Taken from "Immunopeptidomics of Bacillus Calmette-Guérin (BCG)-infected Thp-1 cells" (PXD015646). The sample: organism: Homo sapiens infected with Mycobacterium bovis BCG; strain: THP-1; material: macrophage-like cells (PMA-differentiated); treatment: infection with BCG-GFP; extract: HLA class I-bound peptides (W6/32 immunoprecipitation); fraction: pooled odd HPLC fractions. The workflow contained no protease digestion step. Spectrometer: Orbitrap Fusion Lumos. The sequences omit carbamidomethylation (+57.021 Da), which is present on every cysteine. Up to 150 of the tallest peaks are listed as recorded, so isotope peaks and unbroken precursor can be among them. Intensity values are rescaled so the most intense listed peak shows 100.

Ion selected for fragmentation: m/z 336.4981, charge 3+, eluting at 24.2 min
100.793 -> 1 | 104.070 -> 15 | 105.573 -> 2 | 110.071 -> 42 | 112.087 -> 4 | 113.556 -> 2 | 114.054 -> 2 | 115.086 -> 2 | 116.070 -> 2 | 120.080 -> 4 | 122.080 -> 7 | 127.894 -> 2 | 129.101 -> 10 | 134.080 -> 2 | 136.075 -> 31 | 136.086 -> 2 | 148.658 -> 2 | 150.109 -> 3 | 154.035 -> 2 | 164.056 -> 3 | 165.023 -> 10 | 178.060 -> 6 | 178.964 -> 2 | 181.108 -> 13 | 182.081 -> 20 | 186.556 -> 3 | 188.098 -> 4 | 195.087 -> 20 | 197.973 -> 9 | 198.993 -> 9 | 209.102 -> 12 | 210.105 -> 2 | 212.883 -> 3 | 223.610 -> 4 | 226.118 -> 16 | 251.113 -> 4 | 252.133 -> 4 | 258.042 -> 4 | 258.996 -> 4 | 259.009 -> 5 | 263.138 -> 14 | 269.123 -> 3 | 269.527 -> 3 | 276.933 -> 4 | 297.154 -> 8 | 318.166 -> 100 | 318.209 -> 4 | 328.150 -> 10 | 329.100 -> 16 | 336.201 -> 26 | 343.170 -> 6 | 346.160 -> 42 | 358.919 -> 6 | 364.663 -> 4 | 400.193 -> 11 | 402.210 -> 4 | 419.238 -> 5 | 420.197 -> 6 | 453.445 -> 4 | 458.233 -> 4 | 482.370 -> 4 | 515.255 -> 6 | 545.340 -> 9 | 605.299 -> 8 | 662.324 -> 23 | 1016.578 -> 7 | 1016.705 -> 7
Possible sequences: {"HAHGGERPF": 0.99}
Molecular formula: C44H62N16O12 | Theoretical neutral mass: 1006.4733 Da | Matched intensity: 51% | Stretches of unproven order: H1-A2, G5-E6, P8-F9
Peaks accounted for: 263.14 [y2] | 419.24 [y3] | 605.30 [y5] | 662.32 [y6] | 400.19 [y7(2+)] | 209.10 [b2] | 346.16 [b3] | 402.21 [y3-NH3] | 328.15 [b3-H2O] | 364.66 [b7-NH3(2+)] | 181.11 [a2] | 318.17 [a3] | 195.09 [internal HG] | 343.17 [internal GER] | 110.07 [imm H] | 112.09 [imm R-NH3] | 120.08 [imm F] | 210.11 [b2+i]